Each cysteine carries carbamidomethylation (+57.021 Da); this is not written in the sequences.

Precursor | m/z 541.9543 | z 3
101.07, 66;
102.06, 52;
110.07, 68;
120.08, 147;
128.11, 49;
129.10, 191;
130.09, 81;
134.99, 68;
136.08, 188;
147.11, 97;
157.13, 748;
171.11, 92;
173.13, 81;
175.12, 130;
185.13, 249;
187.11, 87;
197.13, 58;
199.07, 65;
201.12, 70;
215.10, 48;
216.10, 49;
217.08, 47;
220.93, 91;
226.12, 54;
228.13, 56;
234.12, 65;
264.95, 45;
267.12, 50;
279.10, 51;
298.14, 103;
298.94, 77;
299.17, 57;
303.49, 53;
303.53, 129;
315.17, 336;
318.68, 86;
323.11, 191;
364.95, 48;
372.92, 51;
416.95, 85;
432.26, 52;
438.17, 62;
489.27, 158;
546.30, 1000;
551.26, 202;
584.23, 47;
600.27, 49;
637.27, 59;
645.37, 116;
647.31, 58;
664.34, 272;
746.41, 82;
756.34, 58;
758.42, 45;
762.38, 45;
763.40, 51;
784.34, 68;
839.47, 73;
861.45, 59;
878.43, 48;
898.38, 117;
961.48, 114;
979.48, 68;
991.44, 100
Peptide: ADHNLIVDTVGGSGIR
Match probability: 0.99
Modified residues: none
Formula: C68H114N22O24
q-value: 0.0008
Protein match: CARDB domain-containing protein (KB449_25725, A0ABT6TNE3)
Observed mass: 1622.841 Da
What each peak is: {"110.07": "immonium H", "175.12": "y1", "315.17": "internal TVGG", "432.26": "y4", "438.17": "b4", "489.27": "y5", "546.30": "y6", "551.26": "b5", "645.37": "y7", "647.31": "b6-NH3", "664.34": "b6", "746.41": "y8", "763.40": "b7", "861.45": "y9", "878.43": "b8", "961.48": "b9-H2O", "979.48": "b9"}

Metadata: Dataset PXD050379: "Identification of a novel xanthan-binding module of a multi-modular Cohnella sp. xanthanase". This sample is of Cohnella sp. origin. Experimental condition: strain: 56 VKM B-36720; genome: JAZDQE000000000; material: culture supernatant (secretome); extract: in-gel tryptic digest. The digest was prepared with trypsin. Mass spectrometer: Q Exactive HF. Fragmentation method: HCD.